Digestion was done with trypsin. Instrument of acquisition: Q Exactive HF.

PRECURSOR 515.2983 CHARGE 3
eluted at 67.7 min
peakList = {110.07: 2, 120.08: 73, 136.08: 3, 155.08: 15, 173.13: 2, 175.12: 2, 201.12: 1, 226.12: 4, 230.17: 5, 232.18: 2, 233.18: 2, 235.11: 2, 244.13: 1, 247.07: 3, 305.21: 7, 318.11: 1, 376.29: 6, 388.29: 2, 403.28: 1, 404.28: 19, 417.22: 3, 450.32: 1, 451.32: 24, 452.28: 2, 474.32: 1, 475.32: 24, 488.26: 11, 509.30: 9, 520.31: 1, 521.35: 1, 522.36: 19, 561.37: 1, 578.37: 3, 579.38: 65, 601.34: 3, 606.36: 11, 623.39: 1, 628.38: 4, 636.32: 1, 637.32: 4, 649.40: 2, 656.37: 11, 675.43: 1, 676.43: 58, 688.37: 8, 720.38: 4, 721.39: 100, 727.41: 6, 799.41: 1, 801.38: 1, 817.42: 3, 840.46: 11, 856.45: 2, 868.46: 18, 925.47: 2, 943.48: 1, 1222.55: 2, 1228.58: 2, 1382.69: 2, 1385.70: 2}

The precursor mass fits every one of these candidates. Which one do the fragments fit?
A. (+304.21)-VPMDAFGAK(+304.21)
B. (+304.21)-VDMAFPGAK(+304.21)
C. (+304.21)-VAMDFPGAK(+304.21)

Result: C, (+304.21)-VAMDFPGAK(+304.21).

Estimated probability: 99%
Fragment ions: y1 451.32, y2 522.36, y3 579.38, y4 676.43, b1 404.28, b2 475.32, b3 606.36, b4 721.39, b5 868.46, y3-H2O 561.37, a1 376.29, a5 840.46, int(PG) 155.08, int(PGA) 226.12, int(MD) 247.07, int(AMD) 318.11, Imm-F 120.08, tag ion 305.21